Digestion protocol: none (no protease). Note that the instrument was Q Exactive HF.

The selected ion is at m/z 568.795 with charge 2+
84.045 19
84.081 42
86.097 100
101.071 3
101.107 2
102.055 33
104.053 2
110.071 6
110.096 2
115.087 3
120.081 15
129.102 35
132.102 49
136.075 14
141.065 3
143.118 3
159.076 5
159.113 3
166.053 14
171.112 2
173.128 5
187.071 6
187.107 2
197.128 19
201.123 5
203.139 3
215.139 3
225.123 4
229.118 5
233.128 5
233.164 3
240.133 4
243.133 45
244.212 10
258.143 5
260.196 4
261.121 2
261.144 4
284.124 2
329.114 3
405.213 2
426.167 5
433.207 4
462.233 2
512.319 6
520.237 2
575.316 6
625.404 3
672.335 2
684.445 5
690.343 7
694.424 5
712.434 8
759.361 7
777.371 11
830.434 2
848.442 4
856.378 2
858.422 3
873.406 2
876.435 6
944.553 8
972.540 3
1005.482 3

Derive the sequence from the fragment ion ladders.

Precursor m/z = 568.795, charge = 2+, neutral mass = 1135.575 Da.

b ions read from the N-terminal end; the starting point is a proton (1.007):
b2 258.143: +257.136 = a mass that would fit A + W, or E + K, or R + T
b3 405.213: +147.070 = F
b4 462.233: +57.020 = G
b5 575.316: +113.083 = L/I
b6 690.343: +115.027 = D
b7 777.371: +87.028 = S
b8 876.435: +99.064 = V
b9 1005.482: +129.047 = E
From the end of the b ladder to the whole peptide (MH+, less water): 113.09 = L/I

Partial sequence: [257.136 Da]FGLDSVEL. Mass does not tell L from I, so L stands for either.

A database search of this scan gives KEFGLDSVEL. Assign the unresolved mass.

Gap 257.136 -> KE (257.138)
Whole peptide: calculated 1135.576 Da, measured 1135.575.

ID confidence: 99%
Peak assignments: {"132.102": "y1", "261.144": "y2", "258.143": "b2", "405.213": "b3", "462.233": "b4", "575.316": "b5", "690.343": "b6", "777.371": "b7", "876.435": "b8", "1005.482": "b9", "243.133": "y2-H2O", "240.133": "b2-H2O", "672.335": "b6-H2O", "759.361": "b7-H2O", "858.422": "b8-H2O", "101.107": "a1", "848.442": "a8", "143.118": "int(GL-CO)", "159.113": "int(SV-CO)", "171.112": "int(GL)", "187.107": "int(SV)", "201.123": "int(LD-CO)", "229.118": "int(LD)", "433.207": "int(FGLD)", "84.045": "imm E-H2O", "84.081": "imm K-NH3", "86.097": "imm L/I", "102.055": "imm E", "120.081": "imm F"}